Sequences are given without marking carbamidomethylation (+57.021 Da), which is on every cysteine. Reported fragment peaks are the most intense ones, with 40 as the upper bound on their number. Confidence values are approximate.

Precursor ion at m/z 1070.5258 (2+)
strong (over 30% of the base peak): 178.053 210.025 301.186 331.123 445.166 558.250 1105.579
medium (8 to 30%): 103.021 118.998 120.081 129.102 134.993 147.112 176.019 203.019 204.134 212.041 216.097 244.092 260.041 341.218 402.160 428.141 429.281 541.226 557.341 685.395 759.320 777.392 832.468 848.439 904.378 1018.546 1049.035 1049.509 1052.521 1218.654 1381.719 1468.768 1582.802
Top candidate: [+43.0058]-ASQDINSYLSWFQQKPGK
Match probability: 80%
Next best: other, 20%
What each peak is: 120.081 -> imm. F | 129.102 -> y1-18 | 147.112 -> y1 | 204.134 -> y2 | 216.097 -> internal-SQ | 244.092 -> internal-QD | 301.186 -> y3 | 331.123 -> internal-SQD | 428.141 -> b4-17 | 429.281 -> y4 | 445.166 -> b4 | 541.226 -> b5-17 | 557.341 -> y5 | 558.250 -> b5 | 685.395 -> y6 | 759.320 -> b7 | 832.468 -> y7 | 848.439 -> y14^2+ | 904.378 -> b8-18 | 1018.546 -> y8 | 1105.579 -> y9 | 1218.654 -> y10 | 1381.719 -> y11 | 1468.768 -> y12 | 1582.802 -> y13

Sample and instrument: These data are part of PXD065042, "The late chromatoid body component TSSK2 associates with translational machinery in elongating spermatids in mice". Origin (species): Mus musculus. Sample details: strain: C57BL/6; material: testis lysate; treatment: anti-TSSK2 immunoprecipitation; extract: co-immunoprecipitation on Protein G beads. Digest: trypsin. The instrument in this experiment was Q Exactive HF; ions were fragmented by HCD.